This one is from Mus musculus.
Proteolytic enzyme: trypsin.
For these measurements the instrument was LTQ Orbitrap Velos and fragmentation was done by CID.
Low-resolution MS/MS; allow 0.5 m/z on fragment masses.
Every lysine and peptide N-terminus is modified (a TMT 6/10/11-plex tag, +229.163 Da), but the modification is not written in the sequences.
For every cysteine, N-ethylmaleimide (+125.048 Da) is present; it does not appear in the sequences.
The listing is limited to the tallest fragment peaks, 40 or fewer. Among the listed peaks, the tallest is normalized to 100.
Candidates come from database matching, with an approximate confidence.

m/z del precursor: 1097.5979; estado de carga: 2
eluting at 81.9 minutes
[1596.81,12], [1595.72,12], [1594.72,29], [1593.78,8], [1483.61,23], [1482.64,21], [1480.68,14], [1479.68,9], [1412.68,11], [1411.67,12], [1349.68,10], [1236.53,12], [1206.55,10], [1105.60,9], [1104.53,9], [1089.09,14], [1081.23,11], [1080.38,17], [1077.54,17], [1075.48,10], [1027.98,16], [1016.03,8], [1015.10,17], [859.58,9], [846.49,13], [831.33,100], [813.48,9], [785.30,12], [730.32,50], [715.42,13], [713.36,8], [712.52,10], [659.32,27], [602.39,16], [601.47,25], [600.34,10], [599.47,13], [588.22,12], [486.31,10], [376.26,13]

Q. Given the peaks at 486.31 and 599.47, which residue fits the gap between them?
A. The gap is 113.16, which matches leucine or isoleucine (L/I), residue mass 113.08.

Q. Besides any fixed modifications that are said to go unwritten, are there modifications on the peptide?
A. The answer is no.

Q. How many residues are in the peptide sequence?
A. It has 15 residues.

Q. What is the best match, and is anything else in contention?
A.
1) QQLLGGYDMLMNPQK (prob. 99%)

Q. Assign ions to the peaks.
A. 376.26 [y1], 486.31 [b2], 599.47 [b3], 601.47 [y3], 712.52 [b4], 715.42 [y4], 846.49 [y5], 1104.53 [b8], 1479.68 [b11], 1482.64 [y11], 1483.61 [y11 M+1], 1593.78 [b12]

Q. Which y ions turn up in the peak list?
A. y1, y3, y4, y5 and y11.